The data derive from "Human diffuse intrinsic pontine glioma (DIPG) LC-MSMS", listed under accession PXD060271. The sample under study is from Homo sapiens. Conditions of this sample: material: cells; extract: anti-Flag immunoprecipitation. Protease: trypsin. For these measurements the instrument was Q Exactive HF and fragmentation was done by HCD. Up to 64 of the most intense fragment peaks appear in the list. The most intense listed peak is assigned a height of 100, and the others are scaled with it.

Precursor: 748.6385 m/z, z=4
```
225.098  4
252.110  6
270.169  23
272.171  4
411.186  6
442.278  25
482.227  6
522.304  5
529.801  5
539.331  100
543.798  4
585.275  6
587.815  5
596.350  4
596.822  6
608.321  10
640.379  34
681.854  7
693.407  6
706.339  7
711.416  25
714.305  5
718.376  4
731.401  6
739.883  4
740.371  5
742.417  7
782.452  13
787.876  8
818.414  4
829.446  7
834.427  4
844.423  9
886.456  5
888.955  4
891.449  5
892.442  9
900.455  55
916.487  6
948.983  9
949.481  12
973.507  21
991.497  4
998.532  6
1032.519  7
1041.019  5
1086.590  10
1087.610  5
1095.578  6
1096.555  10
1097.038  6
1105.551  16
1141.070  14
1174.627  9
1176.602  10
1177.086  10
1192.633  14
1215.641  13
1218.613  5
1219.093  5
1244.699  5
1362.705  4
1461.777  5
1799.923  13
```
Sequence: VSAGR(+14.02)GSISSGLEFVSHNPPSEAATPPVAR 0.80 / something unlisted 0.20
Measured neutral mass: 2990.525 Da
Explained peaks: 442.278 y4 | 539.331 y5 +P | 270.169 y5++ | 640.379 y6 +T | 711.416 y7 +A | 782.452 y8 +A | 998.532 y10 +SE | 1095.578 y11 +P | 1192.633 y12 +P | 596.822 y12++ | 888.955 y17++ | 742.417 b8 | 829.446 b9 +S | 916.487 b10 +S | 973.507 b11 +G | 1086.590 b12 +L | 543.798 b12++ | 1215.641 b13 +E | 608.321 b13++ | 1362.705 b14 +F | 681.854 b14++ | 1461.777 b15 +V | 1799.923 b18 +SHN | 900.455 b18++ | 948.983 b19++ +P | 1041.019 b21++ +PS | 1105.551 b22++ +E | 1141.070 b23++ +A | 818.414 b25+++ +AT | 522.304 y5-NH3 | 693.407 y7-H2O | 1174.627 y12-H2O | 587.815 y12-H2O++ | 834.427 b17-H2O++ | 891.449 b18-H2O++ | 1032.519 b21-NH3++ | 1096.555 b22-H2O++ | 1097.038 b22-NH3++ | 225.098 internal SH | 252.110 internal HN | 411.186 internal PPSE | 482.227 internal PPSEA | 949.481 b19++ 13C